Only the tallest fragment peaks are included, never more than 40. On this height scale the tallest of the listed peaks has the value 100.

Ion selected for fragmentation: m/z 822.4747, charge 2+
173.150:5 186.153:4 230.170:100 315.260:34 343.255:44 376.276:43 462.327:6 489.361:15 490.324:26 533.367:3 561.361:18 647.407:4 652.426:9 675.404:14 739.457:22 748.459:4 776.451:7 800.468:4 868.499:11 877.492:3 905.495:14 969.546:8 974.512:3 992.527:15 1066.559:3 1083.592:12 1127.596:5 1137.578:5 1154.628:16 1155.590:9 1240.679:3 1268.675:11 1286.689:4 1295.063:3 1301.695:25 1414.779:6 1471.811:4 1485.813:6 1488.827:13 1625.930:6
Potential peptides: {"[TMT6plex]-IFANTESYLK[TMT6plex]": "very high"}
Mods: a TMT 6/10/11-plex tag on the N-terminus and a TMT 6/10/11-plex tag on K10; Calculated monoisotopic mass: 1642.9336 Da; Precursor mass error: +0.8 ppm; Explained intensity: 89%; Bond coverage: 9 of 9; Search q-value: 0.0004; Protein match: Nuclear cap-binding protein subunit 1 (NCBP1, A0A8C0M763); Neutral mass: 1642.935 Da; Order not fixed by the main ion series: none
Interpreted peaks:
intact tag: 230.170
a1: 315.260
b1: 343.255
y1: 376.276
a2: 462.327
y2: 489.361
b2: 490.324
a3: 533.367
b3: 561.361
a4: 647.407
y3: 652.426
b4: 675.404
y4: 739.457
a5: 748.459
b5: 776.451
y5: 868.499
b6: 905.495
y6: 969.546
b7-18: 974.512
b7: 992.527
y7-17: 1066.559
y7: 1083.592
a8: 1127.596
b8-18: 1137.578
y8: 1154.628
b8: 1155.590
a9: 1240.679
b9: 1268.675
y9: 1301.695

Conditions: The sample derives from Canis lupus familiaris. Experimental condition: strain: MDCK-II. Enzyme: trypsin. The experiment used Orbitrap Fusion Lumos as its mass spectrometer.